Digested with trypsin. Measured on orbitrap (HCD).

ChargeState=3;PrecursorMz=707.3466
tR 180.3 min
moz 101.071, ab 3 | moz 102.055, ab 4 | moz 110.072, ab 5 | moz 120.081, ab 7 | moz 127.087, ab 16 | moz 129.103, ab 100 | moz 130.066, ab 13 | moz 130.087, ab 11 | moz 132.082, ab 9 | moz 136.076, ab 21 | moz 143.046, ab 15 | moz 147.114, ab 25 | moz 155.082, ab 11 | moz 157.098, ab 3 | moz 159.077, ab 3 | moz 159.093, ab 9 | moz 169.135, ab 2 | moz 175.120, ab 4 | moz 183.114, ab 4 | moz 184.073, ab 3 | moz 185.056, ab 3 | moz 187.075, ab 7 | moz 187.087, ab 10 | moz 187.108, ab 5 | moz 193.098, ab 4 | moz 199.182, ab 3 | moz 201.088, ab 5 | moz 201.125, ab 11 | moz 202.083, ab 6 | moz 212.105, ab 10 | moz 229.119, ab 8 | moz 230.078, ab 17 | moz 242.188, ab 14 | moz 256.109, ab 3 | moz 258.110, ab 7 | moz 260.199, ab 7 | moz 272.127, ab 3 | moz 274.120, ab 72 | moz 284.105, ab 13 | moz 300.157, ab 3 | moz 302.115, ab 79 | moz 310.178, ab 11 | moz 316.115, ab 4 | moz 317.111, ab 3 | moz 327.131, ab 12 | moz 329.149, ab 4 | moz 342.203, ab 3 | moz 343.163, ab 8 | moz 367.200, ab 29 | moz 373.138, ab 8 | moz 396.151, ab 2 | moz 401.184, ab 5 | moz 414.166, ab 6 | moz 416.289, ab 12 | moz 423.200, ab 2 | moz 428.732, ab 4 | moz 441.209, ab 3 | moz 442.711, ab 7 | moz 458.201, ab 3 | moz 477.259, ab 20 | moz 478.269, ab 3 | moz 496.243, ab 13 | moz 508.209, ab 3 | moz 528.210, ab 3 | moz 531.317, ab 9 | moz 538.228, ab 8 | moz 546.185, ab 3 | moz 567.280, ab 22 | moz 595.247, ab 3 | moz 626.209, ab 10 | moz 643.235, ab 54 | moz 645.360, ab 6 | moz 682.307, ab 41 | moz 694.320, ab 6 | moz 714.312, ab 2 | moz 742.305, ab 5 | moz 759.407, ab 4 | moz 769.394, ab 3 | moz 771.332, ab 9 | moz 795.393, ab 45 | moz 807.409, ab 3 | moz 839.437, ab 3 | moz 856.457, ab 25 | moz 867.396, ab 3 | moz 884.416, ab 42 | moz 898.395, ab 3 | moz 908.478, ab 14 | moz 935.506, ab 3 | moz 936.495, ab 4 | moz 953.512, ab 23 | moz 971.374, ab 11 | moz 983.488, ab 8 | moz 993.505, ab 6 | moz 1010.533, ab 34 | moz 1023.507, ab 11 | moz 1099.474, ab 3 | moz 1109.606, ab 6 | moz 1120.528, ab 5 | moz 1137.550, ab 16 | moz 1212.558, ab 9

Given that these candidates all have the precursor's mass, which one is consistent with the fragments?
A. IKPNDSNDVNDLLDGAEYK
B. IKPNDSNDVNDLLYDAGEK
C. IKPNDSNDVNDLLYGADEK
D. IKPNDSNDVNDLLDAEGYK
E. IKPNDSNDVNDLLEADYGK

Candidate D. Matches (b and y ions) = 14 for A, 12 for B, 12 for C, 16 for D and 13 for E.

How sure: confident
Peaks accounted for: y(1)-18 (129.103) | int PNDSND (643.235) | y(7) (795.393) | b(8) (884.416) | y(6) (682.307) | y(3) (367.200) | y(1) (147.114) | y(5) (567.280) | imm Y (136.076) | y(10) (1137.550) | y(8) (908.478) | b(2) (242.188) | y(4) (496.243) | int PND (327.131) | y(1)-17 (130.087) | y(9) (1023.507) | y(2) (310.178) | b(11) (1212.558) | int NDL (343.163) | int DAEG (373.138) | b(9) (983.488) | b(8)(2+) (442.711) | int AEG (258.110) | int PNDS (414.166) | y(10)-17 (1120.528) | int DAE (316.115) | imm E (102.055) | int NDV (329.149) | int PNDSN (528.210) | int LDA (300.157) | int NDS (317.111) | b(8)-17 (867.396) | int DLL (342.203) | b(7) (769.394)